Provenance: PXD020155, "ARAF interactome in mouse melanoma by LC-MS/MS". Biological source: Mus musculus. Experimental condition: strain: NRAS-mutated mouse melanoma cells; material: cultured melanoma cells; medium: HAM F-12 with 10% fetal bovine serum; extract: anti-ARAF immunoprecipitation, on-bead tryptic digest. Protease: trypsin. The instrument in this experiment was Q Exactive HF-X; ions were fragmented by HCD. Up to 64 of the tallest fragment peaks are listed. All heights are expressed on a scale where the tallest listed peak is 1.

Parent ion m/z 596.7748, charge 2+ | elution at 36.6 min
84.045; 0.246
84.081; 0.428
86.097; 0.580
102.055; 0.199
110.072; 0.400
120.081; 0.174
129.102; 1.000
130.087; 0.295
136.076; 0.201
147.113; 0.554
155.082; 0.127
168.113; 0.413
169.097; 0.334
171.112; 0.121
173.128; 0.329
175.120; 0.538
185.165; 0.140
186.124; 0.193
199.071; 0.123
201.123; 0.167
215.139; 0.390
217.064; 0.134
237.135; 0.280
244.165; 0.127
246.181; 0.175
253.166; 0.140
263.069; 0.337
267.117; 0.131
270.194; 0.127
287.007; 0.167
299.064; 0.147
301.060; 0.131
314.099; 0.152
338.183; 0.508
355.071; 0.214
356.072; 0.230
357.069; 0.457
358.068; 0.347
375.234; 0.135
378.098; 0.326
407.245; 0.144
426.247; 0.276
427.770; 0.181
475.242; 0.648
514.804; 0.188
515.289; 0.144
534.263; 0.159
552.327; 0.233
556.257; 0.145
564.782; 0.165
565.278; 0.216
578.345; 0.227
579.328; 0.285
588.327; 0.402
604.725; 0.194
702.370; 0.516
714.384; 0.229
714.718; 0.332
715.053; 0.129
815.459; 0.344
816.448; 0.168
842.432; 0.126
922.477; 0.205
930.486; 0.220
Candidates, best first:
  M(+15.99)DDLNLHYR (prob. 99%)
Modified residues: oxidation on M1
Elemental formula: C50H77N15O17S
Monoisotopic mass: 1191.5343 Da
Error: +0.7 ppm
From protein: SPRY domain containing 3 (Spryd3, E9Q9B3)
Neutral mass: 1191.535 Da
Order taken from the database: M1-D2
Peak labels:
86.097  imm. L/I
110.072  imm. H
136.076  imm. Y
175.120  y1
199.071  b2-CH4SO
263.069  b2
314.099  b3-CH4SO
338.183  y2
378.098  b3
475.242  y3
588.327  y4
702.370  y5
815.459  y6
930.486  y7